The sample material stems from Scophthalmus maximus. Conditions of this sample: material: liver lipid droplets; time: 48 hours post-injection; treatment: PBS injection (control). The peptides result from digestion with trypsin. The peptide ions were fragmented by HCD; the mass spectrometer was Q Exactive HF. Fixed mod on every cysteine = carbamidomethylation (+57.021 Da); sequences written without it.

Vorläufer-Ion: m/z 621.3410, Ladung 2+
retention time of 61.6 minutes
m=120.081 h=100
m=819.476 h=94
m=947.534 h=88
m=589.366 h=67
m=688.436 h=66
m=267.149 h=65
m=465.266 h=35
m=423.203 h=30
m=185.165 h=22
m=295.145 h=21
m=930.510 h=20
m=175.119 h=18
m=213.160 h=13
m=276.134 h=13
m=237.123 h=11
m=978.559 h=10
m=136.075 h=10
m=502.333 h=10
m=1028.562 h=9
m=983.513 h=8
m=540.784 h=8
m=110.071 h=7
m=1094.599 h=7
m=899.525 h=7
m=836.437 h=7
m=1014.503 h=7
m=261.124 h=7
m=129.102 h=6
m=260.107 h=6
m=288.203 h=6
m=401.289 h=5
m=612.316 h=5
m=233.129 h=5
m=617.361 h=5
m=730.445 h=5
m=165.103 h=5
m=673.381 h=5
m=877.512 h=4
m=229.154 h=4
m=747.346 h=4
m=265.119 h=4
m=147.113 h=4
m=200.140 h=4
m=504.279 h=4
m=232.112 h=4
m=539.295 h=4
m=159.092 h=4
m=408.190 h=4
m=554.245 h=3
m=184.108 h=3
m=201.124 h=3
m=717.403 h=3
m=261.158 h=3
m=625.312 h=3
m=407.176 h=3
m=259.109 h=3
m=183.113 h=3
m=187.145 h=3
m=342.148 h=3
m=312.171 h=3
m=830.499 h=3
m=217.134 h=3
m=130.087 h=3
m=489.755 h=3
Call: FFQMVSTIIR - confident, 99%
Modified residues: none; Monoisotopic mass: 1240.6638 Da; Error: +2.9 ppm; Cleavages seen: 9 of 9; Precursor neutral mass: 1240.667 Da; Order taken from the database: none
Peaks accounted for: 175.119 = y1 | 288.203 = y2 | 401.289 = y3 | 502.333 = y4 | 589.366 = y5 | 688.436 = y6 | 819.476 = y7 | 947.534 = y8 | 1094.599 = y9 | 295.145 = b2 | 423.203 = b3 | 554.245 = b4 | 930.510 = y8-NH3 | 465.266 = y8-H2O++ | 539.295 = y9-NH3++ | 267.149 = a2 | 232.112 = int(QM-CO) | 260.107 = int(QM) | 276.134 = int(FQ) | 407.176 = int(FQM) | 120.081 = imm F